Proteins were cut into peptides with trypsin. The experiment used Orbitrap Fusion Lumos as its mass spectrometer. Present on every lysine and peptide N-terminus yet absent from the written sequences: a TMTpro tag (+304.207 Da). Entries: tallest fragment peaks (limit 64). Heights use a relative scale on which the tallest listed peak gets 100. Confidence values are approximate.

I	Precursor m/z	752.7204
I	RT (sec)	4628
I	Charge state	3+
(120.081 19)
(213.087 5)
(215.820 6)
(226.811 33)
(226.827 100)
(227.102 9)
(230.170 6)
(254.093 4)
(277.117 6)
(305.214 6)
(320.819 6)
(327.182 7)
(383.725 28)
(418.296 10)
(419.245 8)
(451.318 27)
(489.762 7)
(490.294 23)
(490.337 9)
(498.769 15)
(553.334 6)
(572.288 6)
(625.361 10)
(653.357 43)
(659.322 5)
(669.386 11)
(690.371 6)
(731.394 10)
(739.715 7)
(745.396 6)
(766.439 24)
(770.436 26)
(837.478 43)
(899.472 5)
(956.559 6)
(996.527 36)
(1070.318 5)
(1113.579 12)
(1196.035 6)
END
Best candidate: NAYIAFEM(+15.99)PETW(+31.99)K
Chance of being right: 0.90
Modifications: oxidation on M8 and dioxidation on W12; Chemical formula: C91[13C]14H156N18[15N]4O30S; Calculated mass: 2255.1430 Da; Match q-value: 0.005; From protein: Uncharacterized protein (Bd1079, Q6MNZ3); Position in protein: 25-37; Taxon: Bdellovibrio bacteriovorus; Measured neutral mass: 2255.139 Da; Order not fixed by the main ion series: N1-A2, F6-E7
Fragment annotation: 451.32 y1 | 669.39 y2 | 770.44 y3 | 899.47 y4 | 996.53 y5 | 498.77 y5^2+ | 572.29 y6^2+ | 490.29 b2 | 653.36 b3 | 766.44 b4 | 837.48 b5 | 1113.58 b7 | 489.76 y5-H2O^2+ | 625.36 a3 | 227.10 int. PE | 277.12 int. FE | 120.08 Imm-F | 305.21 tag ion